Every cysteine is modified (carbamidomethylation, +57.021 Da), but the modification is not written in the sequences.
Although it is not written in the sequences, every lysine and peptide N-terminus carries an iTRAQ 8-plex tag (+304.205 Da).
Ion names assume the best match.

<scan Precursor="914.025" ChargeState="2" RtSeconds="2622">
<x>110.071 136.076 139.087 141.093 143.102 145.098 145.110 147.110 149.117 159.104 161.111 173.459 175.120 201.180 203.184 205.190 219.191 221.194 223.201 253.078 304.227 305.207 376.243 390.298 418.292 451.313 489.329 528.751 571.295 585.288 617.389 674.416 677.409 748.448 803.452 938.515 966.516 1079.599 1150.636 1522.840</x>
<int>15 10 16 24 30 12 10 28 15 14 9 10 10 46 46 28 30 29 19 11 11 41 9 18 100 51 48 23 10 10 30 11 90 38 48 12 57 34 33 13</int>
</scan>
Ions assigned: y1+ = 451.313 | y3+ = 677.409 | y4+ = 748.448 | b1+ = 418.292 | b2+ = 489.329 | b3+ = 617.389 | b4+ = 674.416 | b5+ = 803.452 | b6+ = 966.516 | b7+ = 1079.599 | b8+ = 1150.636 | a1+ = 390.298 | a6+ = 938.515 | immonium Y = 136.076
Match: LAQGEYIAPEK (99%)
Mods: only the fixed ones
Elemental formula: C69[13C]14H135N19[15N]2O24
Calculated mass: 1826.0399 Da
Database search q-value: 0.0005
Protein's organism: Sus scrofa
Order taken from the database: P9-E10

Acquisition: Species: Sus scrofa domesticus. Sample details: run type: fraction series; strain: Duroc x Landrace x Large White crossbred; material: longissimus dorsi skeletal muscle; multiplexed diets: control (1.31% lysine), lysine deficiency (0.83% lysine), lysine rescue, pooled reference; fraction: 10. The peptides come from proteins digested with trypsin. Instrument: Orbitrap Fusion (fragmentation by HCD).